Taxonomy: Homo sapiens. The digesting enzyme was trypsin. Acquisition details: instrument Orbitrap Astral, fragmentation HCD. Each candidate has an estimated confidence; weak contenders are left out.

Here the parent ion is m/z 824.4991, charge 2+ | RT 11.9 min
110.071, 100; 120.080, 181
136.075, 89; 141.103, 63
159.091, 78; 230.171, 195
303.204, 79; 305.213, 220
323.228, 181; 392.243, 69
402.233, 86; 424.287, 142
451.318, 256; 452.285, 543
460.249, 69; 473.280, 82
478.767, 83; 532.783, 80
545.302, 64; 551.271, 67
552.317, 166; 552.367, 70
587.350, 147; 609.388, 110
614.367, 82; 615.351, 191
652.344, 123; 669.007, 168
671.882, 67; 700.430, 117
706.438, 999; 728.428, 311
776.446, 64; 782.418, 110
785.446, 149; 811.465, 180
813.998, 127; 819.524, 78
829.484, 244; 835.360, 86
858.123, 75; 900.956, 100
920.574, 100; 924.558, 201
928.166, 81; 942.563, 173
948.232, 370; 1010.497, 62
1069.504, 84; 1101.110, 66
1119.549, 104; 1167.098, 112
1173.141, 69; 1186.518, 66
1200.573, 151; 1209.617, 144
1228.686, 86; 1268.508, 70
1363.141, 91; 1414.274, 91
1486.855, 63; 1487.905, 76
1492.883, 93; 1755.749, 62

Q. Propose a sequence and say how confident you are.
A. (tmtpro)-FYLTLPGTK(tmtpro)
Confidence in the match: 99%
Alternatives: none close

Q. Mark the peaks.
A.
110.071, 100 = ?; 120.080, 181 = imm(F)
136.075, 89 = imm(Y); 141.103, 63 = ?
159.091, 78 = ?; 230.171, 195 = ?
303.204, 79 = ?; 305.213, 220 = intact tag
323.228, 181 = ?; 392.243, 69 = ?
402.233, 86 = ?; 424.287, 142 = a1
451.318, 256 = y1; 452.285, 543 = b1
460.249, 69 = ?; 473.280, 82 = ?
478.767, 83 = ?; 532.783, 80 = ?
545.302, 64 = ?; 551.271, 67 = ?
552.317, 166 = ?; 552.367, 70 = y2
587.350, 147 = a2; 609.388, 110 = y3
614.367, 82 = ?; 615.351, 191 = b2
652.344, 123 = ?; 669.007, 168 = ?
671.882, 67 = ?; 700.430, 117 = a3
706.438, 999 = y4; 728.428, 311 = b3
776.446, 64 = ?; 782.418, 110 = ?
785.446, 149 = ?; 811.465, 180 = b4-H2O
813.998, 127 = ?; 819.524, 78 = y5
829.484, 244 = b4; 835.360, 86 = ?
858.123, 75 = ?; 900.956, 100 = ?
920.574, 100 = y6; 924.558, 201 = b5-H2O
928.166, 81 = ?; 942.563, 173 = b5
948.232, 370 = ?; 1010.497, 62 = ?
1069.504, 84 = ?; 1101.110, 66 = ?
1119.549, 104 = ?; 1167.098, 112 = ?
1173.141, 69 = ?; 1186.518, 66 = ?
1200.573, 151 = ?; 1209.617, 144 = ?
1228.686, 86 = ?; 1268.508, 70 = ?
1363.141, 91 = ?; 1414.274, 91 = ?
1486.855, 63 = ?; 1487.905, 76 = ?
1492.883, 93 = ?; 1755.749, 62 = ?

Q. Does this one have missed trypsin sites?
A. It has none.